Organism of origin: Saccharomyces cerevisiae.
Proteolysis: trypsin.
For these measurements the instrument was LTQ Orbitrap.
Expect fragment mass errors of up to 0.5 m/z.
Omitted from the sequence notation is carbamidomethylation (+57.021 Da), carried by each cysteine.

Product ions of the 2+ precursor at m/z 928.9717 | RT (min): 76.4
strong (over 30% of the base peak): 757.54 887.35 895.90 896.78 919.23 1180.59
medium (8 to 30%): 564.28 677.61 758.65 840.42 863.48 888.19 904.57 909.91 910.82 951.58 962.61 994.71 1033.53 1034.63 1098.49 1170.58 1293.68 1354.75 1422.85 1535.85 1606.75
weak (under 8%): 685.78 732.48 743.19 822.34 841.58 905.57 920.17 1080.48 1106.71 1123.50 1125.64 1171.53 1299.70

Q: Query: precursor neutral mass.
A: 1855.929 Da, calculated as (m/z − 1.00728) × 2.

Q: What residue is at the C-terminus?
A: K = lysine.

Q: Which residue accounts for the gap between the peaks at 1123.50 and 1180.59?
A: A residue mass of 57.02, that of glycine (G), matches the observed gap of 57.09.

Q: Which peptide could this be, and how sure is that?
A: HLALEIGEVYNDQVEK 0.99

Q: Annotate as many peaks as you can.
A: [(564.28, "b(5)"), (677.61, "b(6)"), (732.48, "y(6)"), (863.48, "b(8)"), (962.61, "b(9)"), (994.71, "y(8)"), (1106.71, "y(9)-17"), (1123.50, "y(9)"), (1125.64, "b(10)"), (1180.59, "y(10)"), (1293.68, "y(11)"), (1354.75, "b(12)"), (1422.85, "y(12)"), (1535.85, "y(13)"), (1606.75, "y(14)")]

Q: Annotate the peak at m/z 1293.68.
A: It is y(11) at m/z 1293.68: the last 11 residues (IGEVYNDQVEK), charge 1+.